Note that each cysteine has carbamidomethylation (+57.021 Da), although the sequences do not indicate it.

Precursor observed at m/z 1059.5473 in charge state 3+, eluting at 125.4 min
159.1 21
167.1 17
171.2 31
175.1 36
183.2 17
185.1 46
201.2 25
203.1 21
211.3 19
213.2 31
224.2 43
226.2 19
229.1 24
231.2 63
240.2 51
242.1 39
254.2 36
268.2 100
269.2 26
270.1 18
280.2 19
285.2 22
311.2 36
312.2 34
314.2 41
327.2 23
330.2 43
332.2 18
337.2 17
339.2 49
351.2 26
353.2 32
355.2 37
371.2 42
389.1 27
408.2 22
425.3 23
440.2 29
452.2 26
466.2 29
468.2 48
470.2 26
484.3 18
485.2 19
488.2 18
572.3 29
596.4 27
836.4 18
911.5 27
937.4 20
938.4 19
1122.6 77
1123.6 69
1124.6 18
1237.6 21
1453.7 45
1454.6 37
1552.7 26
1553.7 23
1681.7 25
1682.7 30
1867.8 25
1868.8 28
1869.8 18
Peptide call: IGTTEVIPGLAEKWEVSEDGKTYTFHLR
Est. probability: 90%
Modifications: none; Calculated mass: 3175.6190 Da; Precursor mass error: +0.3 ppm; Explained intensity: 38%; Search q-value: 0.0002; Precursor neutral mass: 3175.620 Da; Stretches of unproven order: I1-G2, T3-K13, S17-E18, G20-K21, H26-L27
Peak annotations:
* 1122.6 = y9
* 1123.6 = y9 13C
* 1453.7 = y12
* 1454.6 = y12 13C
* 355.2 = b4-H2O
* 175.1 = y1
* 254.2 = b3-H2O
* 171.2 = b2
* 213.2 = y3++
* 1682.7 = y14 13C
* 572.3 = y4
* 1868.8 = y15 13C
* 1552.7 = y13
* 1681.7 = y14
* 1867.8 = y15
* 425.3 = y3
* 1553.7 = y13 13C
* 408.2 = y3-NH3
* 1237.6 = y10
* 159.1 = immonium W
* 937.4 = y7
* 484.3 = b5-H2O
* 836.4 = y6
* 337.2 = y5++

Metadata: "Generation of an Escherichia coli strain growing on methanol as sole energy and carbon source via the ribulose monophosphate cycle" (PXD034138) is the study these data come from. The analysed material came from Escherichia coli. Sample conditions: material: cells. Cleaved with trypsin. Note that the instrument was Orbitrap Fusion Lumos. Fragments were measured at unit resolution, so match them within 0.5 m/z.